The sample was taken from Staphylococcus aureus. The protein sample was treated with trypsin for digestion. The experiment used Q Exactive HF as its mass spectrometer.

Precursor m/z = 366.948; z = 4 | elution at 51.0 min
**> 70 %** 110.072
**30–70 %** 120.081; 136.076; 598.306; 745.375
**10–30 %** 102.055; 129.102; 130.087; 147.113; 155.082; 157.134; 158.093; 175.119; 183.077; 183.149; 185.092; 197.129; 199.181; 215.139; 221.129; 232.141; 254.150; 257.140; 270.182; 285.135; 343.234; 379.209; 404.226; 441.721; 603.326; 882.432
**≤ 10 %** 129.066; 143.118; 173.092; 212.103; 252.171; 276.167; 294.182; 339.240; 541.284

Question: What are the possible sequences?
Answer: LLEAGVHFGHQTR (almost certain, 99%)

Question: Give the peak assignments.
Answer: Imm-H = 110.07 | Imm-F = 120.08 | y6 = 745.38 | y5 = 598.31 | y1 = 175.12 | a2 = 199.18 | y3 = 404.23 | y7^2 = 441.72 | internal-HF-CO = 257.14 | Imm-E = 102.06 | y7 = 882.43 | internal-HF = 285.14 | y1-NH3 = 158.09 | y2 = 276.17 | y4 = 541.28 | internal-AG = 129.07

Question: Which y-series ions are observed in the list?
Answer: y1, y2, y3, y4, y5, y6 and y7.

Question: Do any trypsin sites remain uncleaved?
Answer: No site was missed.

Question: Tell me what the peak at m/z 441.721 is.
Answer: m/z 441.721: y7^2, the last 7 residues (HFGHQTR), charge 2+.

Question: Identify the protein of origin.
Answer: Small ribosomal subunit protein uS2 (rpsB, P66543), residues 9 to 21.